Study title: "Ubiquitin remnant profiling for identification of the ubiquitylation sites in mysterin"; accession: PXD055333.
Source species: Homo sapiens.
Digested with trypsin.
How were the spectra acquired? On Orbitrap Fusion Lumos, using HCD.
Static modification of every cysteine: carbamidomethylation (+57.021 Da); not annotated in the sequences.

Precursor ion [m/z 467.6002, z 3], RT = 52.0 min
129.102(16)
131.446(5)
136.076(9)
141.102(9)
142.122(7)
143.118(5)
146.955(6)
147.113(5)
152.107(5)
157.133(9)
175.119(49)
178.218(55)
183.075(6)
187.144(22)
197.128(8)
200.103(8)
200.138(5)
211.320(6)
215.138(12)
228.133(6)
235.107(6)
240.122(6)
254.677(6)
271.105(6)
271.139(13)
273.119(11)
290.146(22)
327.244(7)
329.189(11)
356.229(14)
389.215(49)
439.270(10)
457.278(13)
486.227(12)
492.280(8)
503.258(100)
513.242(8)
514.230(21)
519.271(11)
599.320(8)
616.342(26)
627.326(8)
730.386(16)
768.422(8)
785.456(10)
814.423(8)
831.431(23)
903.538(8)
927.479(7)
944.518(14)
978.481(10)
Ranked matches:
  LTK[GG]LTNLNVDR (prob. 0.99)
Mods: a diglycine remnant of ubiquitin on K3
Molecular formula: C59H105N19O20
Precursor mass error: +0.3 ppm
Share of listed intensity explained: 60%
Bond coverage: 9 of 10
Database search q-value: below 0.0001
Fragment ions:
175.119 → y1+
187.144 → a2+
197.128 → b2-H2O+
200.138 → internal NL-CO
215.138 → b2+
228.133 → internal NL
273.119 → y2-NH3+
290.146 → y2+
356.229 → internal K[GG]L
389.215 → y3+
439.270 → b3-H2O+
457.278 → b3+
486.227 → y4-NH3+
503.258 → y4+
599.320 → y5-NH3+
616.342 → y5+
730.386 → y6+
768.422 → b6-NH3+
785.456 → b6+
831.431 → y7+
944.518 → y8+